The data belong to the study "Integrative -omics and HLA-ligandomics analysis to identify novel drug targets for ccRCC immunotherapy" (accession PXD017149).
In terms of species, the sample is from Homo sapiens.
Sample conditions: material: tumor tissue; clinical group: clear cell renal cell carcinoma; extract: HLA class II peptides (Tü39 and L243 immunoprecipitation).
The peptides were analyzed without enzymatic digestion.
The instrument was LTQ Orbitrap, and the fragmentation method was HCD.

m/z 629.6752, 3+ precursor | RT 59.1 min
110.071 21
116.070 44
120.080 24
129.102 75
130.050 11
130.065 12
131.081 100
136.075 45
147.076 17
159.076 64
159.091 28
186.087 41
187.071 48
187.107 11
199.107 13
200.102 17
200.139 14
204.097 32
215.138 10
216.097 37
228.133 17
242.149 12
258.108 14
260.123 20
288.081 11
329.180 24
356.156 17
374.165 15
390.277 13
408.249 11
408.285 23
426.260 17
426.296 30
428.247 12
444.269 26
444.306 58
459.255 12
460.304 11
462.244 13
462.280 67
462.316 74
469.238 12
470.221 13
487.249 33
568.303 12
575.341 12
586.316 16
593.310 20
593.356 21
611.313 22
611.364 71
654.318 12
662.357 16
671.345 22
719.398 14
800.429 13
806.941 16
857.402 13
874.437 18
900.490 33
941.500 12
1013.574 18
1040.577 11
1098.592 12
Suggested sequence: SATNIVKWITKQQNAQG, 0.99
PTMs: none; Formula: C82H135N25O26; Bond coverage: 9 of 16; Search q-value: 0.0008; Taxon: Homo sapiens; Stretches of unproven order: S1-A2, K7-W8, T10-N14, Q16-G17
Fragment annotation:
a2 131.081
b2 159.076
imm W 159.091
y2-18 186.087
y2-17 187.071
y2 204.097
y3-17 258.108
b3 260.123
internal TNI 329.180
b4-18 356.156
b4 374.165
internal TNIV 428.247
a5 459.255
b5-18 469.238
b5-17 470.221
b5 487.249
b6-18 568.303
b6 586.316
b14(2+) 806.941
y8-17 857.402
y8 874.437
b8 900.490
b9 1013.574